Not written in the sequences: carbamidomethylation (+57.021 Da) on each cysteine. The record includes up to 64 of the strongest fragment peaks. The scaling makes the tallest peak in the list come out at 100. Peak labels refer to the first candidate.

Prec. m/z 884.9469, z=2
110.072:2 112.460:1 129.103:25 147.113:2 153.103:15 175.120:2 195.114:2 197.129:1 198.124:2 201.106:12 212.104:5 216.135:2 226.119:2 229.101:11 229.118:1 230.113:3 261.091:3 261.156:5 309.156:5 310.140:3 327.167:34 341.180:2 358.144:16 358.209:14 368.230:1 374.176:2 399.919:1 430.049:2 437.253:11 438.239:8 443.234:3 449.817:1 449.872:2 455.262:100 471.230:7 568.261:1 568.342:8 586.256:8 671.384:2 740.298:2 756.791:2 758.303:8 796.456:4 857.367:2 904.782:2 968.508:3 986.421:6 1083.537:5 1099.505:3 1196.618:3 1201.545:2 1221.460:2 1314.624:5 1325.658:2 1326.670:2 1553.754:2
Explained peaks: 147.113 is y1 +K, 261.156 is y2 +N, 358.209 is y3 +P, 455.262 is y4 +P, 568.342 is y5 +I, 796.456 is y7 +VE, 968.508 is y9 +GD, 1083.537 is y10 +D, 1196.618 is y11 +I, 1325.658 is y12 +E, 1553.754 is y14 +PM, 216.135 is b2 +SK, 1201.545 is b11, 1314.624 is b12 +I, 129.103 is y1-H2O, 341.180 is y3-NH3, 437.253 is y4-H2O, 438.239 is y4-NH3, 198.124 is b2-H2O, 195.114 is internal PP, 201.106 is internal PM-CO, 212.104 is internal PN, 229.101 is internal PM, 229.118 is internal ID, 261.091 is internal ME, 309.156 is internal PPN, 358.144 is internal PME, 374.176 is internal MEI, 471.230 is internal PMEI, 586.256 is internal PMEID, 1326.670 is y12 isotope
Best candidate: SKPMEIDGDVEIPPNK (99%)
PTMs: none
Elemental formula: C76H125N19O27S
Monoisotopic mass: 1767.8713 Da
Precursor error: +4.5 ppm

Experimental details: The sample was sourced from Homo sapiens. Fragmentation by HCD.